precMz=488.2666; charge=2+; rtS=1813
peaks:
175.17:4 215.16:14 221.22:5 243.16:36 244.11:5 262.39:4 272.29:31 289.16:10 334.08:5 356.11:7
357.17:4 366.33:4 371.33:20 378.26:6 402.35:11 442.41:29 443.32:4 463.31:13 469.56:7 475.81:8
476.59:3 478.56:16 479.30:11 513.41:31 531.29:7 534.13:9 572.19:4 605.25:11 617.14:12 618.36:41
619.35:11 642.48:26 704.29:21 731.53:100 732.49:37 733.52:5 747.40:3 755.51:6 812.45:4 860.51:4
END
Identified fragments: y1 (175.17) | y2 (272.29) | y3 (371.33) | y4 (442.41) | y5 (513.41) | y6 (642.48) | y7 (755.51) | y7²⁺ (378.26) | y8 (812.45) | b2 (221.22) | b4 (463.31) | b6 (605.25) | prec-H2O²⁺ (479.30) | y4 13C (443.32)
Best hit: YGLEAAVPR
ID confidence: 99%
PTMs: none
Chemical formula: C44H70N12O13
Backbone bonds with an ion: 8 of 8
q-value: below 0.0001
Measured neutral mass: 974.519 Da
Residues the ladder does not order: none

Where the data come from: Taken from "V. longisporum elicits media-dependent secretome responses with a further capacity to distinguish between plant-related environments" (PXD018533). The biological source of the sample is Verticillium longisporum. Sample details: strain: Vl43; material: culture supernatant (exoproteome); medium: simulated xylem medium; time: 4 days in test medium after 4 days pre-culture. enzyme=trypsin. Recorded with CID fragmentation (instrument: LTQ Orbitrap Velos). Fragments were measured at unit resolution, so match them within 0.5 m/z.